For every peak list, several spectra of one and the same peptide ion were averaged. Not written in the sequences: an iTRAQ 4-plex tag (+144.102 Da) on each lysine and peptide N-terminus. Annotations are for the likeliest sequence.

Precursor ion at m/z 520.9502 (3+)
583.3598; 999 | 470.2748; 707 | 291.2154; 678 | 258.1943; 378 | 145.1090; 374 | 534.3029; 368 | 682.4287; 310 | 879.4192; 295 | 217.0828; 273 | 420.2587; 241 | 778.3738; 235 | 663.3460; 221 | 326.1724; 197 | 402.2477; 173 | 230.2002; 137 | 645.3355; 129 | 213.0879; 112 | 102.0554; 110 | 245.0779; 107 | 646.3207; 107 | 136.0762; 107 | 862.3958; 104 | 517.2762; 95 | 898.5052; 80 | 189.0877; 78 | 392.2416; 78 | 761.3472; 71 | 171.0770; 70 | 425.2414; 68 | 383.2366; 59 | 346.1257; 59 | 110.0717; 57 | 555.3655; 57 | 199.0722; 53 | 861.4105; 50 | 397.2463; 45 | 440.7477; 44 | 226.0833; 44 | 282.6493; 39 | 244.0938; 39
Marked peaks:
imm E: 102.0554
cleaved tag: 145.1090
int(TD-CO): 189.0877
int(TD-H2O): 199.0722
int(PD): 213.0879
int(TD): 217.0828
int(EN-H2O): 226.0833
a1: 230.2002
int(EN): 244.0938
int(DE): 245.0779
b1: 258.1943
y1: 291.2154
int(PDL): 326.1724
int(TDE): 346.1257
y2-H2O: 402.2477
y2: 420.2587
int(PDLV): 425.2414
b3: 470.2748
y3-NH3: 517.2762
y3: 534.3029
a4: 555.3655
b4: 583.3598
y4-H2O: 645.3355
y4-NH3: 646.3207
y4: 663.3460
b5: 682.4287
y5-NH3: 761.3472
y5: 778.3738
y6-H2O: 861.4105
y6-NH3: 862.3958
y6: 879.4192
b7: 898.5052
Proposed sequence: IPDLVTDENEK (prob. 99%)
Mods: only the fixed ones; Elemental formula: C62[13C]6H113N15[15N]2O24; Theoretical neutral mass: 1559.8286 Da; Explained intensity: 93%; Backbone bonds with an ion: 9 of 10; Order taken from the database: P2-D3

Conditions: The sample material stems from Plasmodium falciparum. Dissociation method: HCD.